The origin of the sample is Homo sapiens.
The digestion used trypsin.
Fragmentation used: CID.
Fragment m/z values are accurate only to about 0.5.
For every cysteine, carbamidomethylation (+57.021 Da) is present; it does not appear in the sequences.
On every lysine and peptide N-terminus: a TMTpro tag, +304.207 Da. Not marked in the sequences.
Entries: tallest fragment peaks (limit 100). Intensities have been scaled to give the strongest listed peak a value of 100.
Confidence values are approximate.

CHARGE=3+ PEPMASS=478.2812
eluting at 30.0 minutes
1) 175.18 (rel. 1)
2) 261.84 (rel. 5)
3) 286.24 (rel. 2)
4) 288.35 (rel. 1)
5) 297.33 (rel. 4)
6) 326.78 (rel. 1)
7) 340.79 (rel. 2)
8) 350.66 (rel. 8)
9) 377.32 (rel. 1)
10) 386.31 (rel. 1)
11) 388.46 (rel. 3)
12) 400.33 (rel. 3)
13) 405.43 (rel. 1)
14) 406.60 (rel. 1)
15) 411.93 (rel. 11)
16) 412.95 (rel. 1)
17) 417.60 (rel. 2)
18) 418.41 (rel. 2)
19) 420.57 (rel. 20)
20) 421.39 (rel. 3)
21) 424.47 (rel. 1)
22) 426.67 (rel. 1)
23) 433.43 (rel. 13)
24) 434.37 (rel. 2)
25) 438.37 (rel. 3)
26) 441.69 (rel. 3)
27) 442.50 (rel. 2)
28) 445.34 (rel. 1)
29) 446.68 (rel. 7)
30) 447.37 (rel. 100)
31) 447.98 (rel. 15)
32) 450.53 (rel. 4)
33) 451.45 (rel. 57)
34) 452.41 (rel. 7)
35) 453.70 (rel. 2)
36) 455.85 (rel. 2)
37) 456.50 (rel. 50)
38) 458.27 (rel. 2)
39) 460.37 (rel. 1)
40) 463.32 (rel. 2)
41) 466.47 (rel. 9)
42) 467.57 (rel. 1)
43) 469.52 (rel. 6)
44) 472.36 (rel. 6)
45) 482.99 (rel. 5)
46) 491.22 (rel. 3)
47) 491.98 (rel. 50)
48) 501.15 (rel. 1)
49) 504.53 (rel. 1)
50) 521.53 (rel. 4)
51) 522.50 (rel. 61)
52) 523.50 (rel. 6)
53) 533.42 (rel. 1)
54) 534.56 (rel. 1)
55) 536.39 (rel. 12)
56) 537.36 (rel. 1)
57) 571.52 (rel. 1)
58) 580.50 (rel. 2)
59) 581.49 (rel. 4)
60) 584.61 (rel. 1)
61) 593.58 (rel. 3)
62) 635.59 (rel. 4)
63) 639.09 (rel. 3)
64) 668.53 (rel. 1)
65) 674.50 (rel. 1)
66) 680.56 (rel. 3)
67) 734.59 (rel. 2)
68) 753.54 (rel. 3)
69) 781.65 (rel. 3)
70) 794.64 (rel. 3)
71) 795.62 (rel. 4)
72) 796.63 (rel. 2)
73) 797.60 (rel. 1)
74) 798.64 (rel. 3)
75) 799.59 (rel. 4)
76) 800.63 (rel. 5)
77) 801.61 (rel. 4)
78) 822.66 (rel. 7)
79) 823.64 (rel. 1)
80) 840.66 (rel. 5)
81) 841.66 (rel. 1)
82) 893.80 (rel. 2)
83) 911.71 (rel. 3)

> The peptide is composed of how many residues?
It contains 8 residues.

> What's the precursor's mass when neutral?
The m/z less the proton mass (1.00728), all multiplied by 3, is 1431.822 Da.

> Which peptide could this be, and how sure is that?
LYGDSAAK
Confidence: 0.99
Competing matches: n/a

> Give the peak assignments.
451.45 y1
522.50 y2
261.84 y2++
593.58 y3
297.33 y3++
680.56 y4
795.62 y5
418.41 b1
581.49 b2
753.54 b4
840.66 b5
420.57 b5++
911.71 b6
456.50 b6++
491.98 b7++
433.43 y1-H2O
411.93 b5-H2O++
447.37 b6-H2O++
434.37 y1-H2O M+1
452.41 y1 M+1
523.50 y2 M+1
796.63 y5 M+1
841.66 b5 M+1

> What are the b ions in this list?
b1, b2, b4, b5, b6 and b7.